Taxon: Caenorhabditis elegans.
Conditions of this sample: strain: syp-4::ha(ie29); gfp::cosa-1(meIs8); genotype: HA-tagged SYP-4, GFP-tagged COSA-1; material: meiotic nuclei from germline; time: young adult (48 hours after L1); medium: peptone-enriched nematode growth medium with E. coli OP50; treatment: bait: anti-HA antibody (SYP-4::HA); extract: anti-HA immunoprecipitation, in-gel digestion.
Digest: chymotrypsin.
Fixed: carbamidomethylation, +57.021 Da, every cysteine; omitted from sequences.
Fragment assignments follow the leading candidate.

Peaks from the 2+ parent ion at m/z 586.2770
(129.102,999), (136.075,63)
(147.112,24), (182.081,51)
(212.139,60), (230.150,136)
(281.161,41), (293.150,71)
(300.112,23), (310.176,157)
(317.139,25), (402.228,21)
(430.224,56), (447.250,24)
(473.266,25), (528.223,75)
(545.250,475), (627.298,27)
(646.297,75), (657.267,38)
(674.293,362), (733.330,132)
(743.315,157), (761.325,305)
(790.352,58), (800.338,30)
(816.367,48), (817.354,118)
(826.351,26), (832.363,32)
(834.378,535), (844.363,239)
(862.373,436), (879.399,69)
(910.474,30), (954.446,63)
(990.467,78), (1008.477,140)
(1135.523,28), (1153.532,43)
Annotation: 136.075 [Imm-Y] | 182.081 [y1] | 212.139 [internal TK-H2O] | 230.150 [internal TK] | 293.150 [y2-NH3] | 300.112 [b2-NH3] | 310.176 [y2] | 317.139 [b2] | 402.228 [a3] | 430.224 [b3] | 528.223 [b4-NH3] | 545.250 [b4] | 627.298 [y5] | 646.297 [a5] | 657.267 [b5-NH3] | 674.293 [b5] | 733.330 [a6] | 743.315 [b6-H2O] | 761.325 [b6] | 834.378 [a7] | 844.363 [b7-H2O] | 862.373 [b7] | 990.467 [b8]
Plausible peptides:
1. RCLDESTKY (confidence 90%)
Molecular formula: C48H78N14O18S | Precursor error: +4.7 ppm | Cleavages seen: 7 of 8 | Protein: medium-chain acyl-CoA dehydrogenase (acdh-8, Q21243) | Observed mass: 1170.539 Da